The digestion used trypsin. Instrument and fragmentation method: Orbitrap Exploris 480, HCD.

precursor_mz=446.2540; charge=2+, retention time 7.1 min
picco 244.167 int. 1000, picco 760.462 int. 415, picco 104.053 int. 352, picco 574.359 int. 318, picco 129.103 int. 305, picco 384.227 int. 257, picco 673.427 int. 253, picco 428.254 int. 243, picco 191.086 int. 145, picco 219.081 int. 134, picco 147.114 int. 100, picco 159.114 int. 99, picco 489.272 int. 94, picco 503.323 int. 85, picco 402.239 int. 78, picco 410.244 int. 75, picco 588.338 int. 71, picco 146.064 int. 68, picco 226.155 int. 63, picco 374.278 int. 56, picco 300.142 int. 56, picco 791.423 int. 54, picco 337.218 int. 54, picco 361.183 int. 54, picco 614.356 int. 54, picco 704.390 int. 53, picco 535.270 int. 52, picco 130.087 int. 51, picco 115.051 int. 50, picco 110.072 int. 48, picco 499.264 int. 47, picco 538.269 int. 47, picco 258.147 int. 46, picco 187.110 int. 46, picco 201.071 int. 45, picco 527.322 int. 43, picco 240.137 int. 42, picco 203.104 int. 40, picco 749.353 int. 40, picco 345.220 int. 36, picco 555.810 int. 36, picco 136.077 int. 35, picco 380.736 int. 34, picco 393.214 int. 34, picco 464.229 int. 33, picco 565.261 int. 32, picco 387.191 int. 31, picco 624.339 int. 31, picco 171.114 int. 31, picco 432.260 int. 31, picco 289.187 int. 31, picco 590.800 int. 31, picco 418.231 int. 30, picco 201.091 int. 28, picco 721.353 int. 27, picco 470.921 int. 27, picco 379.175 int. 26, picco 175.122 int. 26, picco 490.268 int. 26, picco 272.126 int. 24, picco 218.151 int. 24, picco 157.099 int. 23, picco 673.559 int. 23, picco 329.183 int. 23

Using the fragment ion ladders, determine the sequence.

Since the precursor at m/z 446.2540 has charge 2+, its neutral mass is 890.493 Da.

Here is the y series, read from the C-terminus and starting from water plus a proton (19.018):
y1 147.114: +128.096 = K
y3 374.278: +227.164 = a gap, perhaps K + V
y4 503.323: +129.045 = E
y5 574.359: +71.036 = A
y6 673.427: +99.068 = V
y7 760.462: +87.035 = S
MH+ - last y ion: 131.04 = M

From these steps alone: MSVAE[227.164]K.

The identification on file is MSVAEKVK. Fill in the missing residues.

The gap of 227.164 is KV, calculated 227.163.
The peptide's calculated mass is 890.490 Da.

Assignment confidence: very high
Fragment annotation:
y1 +K	147.114
y3 +KV	374.278
y4 +E	503.323
y5 +A	574.359
y6 +V	673.427
y6 2+	337.218
y7 +S	760.462
y7 2+	380.736
b2 +MS	219.081
y1-H2O	129.103
y1-NH3	130.087
b2-H2O	201.071
b3-H2O	300.142
a2	191.086
int. SVA-H2O	240.137
int. SVA	258.147
int. AEK	329.183
int. SVAE	387.191
int. VAEK	428.254
M immonium	104.053